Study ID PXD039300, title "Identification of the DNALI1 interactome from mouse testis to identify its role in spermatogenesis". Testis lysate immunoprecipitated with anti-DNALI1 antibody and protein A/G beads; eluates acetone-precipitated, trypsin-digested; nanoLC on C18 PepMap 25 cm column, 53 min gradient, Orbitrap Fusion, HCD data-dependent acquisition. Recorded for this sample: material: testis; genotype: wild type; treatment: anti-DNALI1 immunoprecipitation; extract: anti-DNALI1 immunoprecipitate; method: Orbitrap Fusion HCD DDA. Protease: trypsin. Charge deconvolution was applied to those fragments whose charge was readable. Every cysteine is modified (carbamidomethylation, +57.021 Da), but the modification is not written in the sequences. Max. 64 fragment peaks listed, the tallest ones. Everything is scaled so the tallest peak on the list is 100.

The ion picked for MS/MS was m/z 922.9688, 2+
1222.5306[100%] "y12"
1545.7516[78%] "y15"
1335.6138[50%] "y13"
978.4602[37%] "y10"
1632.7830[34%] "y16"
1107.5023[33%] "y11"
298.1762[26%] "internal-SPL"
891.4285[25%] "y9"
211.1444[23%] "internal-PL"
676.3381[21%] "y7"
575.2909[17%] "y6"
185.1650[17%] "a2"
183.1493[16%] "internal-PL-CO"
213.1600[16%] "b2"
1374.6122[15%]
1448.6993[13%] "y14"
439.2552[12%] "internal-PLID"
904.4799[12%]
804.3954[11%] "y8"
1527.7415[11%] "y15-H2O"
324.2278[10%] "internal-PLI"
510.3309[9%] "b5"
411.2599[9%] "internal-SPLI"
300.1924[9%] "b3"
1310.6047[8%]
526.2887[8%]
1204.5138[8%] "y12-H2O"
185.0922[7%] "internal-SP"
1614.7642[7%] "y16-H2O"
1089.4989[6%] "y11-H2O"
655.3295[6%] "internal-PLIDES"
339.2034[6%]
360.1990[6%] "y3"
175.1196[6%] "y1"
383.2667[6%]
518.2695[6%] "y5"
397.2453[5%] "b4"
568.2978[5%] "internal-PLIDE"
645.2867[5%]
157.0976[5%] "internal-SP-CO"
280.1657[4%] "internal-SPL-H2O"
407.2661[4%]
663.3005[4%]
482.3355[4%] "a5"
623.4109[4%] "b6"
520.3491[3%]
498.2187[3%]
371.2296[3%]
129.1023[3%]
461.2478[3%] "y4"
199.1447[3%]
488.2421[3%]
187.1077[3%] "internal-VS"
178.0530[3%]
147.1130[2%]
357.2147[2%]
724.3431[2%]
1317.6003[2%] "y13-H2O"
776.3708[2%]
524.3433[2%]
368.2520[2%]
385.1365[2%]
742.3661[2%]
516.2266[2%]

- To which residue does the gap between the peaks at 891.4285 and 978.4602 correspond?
  With a residue mass of 87.0320, serine (S) matches the gap of 87.0317.

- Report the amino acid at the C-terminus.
  Arginine, i.e. R.

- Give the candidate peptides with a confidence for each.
  IVSPLIDESSQTGGTGQR
Certainty: 99%

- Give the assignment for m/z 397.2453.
  m/z 397.2453 represents b4, namely the first 4 residues (IVSP), charge 1+.

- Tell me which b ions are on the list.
  b2, b3, b4, b5 and b6.

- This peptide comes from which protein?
  Dual specificity calcium/calmodulin-dependent 3',5'-cyclic nucleotide phosphodiesterase 1C (Pde1c, Q64338), residues 449 to 466.

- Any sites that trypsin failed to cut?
  No missed sites.